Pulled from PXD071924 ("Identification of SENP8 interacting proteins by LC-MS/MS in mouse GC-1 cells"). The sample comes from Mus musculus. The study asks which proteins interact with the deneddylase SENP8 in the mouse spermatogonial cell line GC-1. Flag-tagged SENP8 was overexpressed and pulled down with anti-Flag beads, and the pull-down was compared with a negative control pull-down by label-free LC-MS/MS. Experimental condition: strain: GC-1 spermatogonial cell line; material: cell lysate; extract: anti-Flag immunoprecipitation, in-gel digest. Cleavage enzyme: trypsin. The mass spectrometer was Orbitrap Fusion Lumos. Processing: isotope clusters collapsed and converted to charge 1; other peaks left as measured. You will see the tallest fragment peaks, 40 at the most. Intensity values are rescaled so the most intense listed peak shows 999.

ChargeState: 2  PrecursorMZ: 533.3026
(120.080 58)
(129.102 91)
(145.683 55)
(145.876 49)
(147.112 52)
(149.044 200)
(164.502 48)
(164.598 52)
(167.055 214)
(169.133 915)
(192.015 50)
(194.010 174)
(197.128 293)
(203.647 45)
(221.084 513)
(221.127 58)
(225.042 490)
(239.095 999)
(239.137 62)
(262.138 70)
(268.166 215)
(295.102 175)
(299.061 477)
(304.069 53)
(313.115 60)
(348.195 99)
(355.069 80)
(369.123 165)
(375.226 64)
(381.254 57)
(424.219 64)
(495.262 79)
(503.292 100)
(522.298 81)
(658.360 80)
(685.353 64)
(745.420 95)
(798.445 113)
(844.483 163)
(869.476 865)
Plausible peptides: {"[+26.0157]-AVALYFIDK": "80%", "something else": "20%"}
Observed mass: 1064.591 Da
Assigned peaks:
147.112  y1
262.138  y2
375.226  y3
522.298  y4
685.353  y5
798.445  y6
869.476  y7
197.128  b2
268.166  b3
381.254  b4
129.102  y1-H2O
169.133  a2
495.262  internal ALYF
120.080  immonium F